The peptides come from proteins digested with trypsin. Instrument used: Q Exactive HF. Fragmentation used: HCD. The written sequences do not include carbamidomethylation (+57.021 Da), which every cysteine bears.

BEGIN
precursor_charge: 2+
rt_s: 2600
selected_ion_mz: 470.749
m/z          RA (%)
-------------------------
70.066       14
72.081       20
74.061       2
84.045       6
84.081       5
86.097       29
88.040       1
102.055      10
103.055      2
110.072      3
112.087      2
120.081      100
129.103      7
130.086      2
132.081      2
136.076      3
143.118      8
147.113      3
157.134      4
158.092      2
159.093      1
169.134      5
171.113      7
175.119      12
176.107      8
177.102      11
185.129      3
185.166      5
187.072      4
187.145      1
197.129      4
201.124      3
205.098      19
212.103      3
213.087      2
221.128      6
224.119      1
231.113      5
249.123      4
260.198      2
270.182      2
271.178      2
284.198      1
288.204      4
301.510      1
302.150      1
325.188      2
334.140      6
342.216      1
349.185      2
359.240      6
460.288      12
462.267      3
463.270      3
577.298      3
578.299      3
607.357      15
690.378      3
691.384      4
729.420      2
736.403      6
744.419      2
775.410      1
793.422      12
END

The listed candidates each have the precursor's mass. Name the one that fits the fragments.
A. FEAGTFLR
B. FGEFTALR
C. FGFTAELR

Candidate B.

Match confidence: 0.99
Fragment ions: 120.081 -> immonium F | 86.097 -> immonium L/I | 205.098 -> b2 | 607.357 -> y5 | 460.288 -> y4 | 175.119 -> y1 | 793.422 -> y7 | 177.102 -> a2 | 102.055 -> immonium E | 221.128 -> internal FT-CO | 334.140 -> b3 | 736.403 -> y6 | 359.240 -> y3 | 84.045 -> immonium E-H2O | 231.113 -> internal FT-H2O | 288.204 -> y2 | 249.123 -> internal FT | 187.072 -> internal GE | 157.134 -> internal AL-CO | 185.129 -> internal AL | 158.092 -> y1-NH3 | 271.178 -> y2-NH3 | 74.061 -> immonium T | 112.087 -> immonium R-NH3 | 775.410 -> y7-H2O | 342.216 -> y3-NH3